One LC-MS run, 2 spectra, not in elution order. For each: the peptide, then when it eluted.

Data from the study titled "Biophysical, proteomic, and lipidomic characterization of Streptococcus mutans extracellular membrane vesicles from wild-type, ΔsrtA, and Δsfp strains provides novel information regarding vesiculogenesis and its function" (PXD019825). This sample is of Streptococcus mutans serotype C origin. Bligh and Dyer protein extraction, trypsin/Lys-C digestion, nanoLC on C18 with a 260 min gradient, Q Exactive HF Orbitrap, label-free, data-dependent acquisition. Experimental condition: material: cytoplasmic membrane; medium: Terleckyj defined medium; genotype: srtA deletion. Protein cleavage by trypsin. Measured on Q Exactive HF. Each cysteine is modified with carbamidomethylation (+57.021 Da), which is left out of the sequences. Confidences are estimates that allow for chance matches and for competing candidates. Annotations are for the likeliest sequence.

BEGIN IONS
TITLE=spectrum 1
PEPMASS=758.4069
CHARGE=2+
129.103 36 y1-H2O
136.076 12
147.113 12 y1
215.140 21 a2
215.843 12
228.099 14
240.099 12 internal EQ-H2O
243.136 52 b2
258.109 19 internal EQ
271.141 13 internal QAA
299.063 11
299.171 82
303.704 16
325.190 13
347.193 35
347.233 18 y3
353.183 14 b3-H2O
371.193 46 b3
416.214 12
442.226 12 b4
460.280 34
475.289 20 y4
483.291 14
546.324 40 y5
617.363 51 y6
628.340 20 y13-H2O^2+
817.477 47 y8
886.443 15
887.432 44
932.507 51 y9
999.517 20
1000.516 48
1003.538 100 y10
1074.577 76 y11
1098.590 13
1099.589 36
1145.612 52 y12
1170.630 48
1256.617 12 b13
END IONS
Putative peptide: LEQAAAN[+0.9840]SLAAQSLK [99%]
tR = 50.3 min

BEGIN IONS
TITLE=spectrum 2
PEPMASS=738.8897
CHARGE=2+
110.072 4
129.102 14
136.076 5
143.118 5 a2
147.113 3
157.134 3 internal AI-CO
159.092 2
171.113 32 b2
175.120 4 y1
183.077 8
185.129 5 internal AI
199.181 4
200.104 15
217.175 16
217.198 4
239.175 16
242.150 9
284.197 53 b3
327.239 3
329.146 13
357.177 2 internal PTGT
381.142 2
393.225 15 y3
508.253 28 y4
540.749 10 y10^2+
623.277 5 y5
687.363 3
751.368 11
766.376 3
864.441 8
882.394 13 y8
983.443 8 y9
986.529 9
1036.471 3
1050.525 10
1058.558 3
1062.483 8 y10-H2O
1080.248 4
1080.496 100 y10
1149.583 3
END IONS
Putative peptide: VAIIPTGTTN[+0.9840]DFAR [99%]
tR = 67.9 min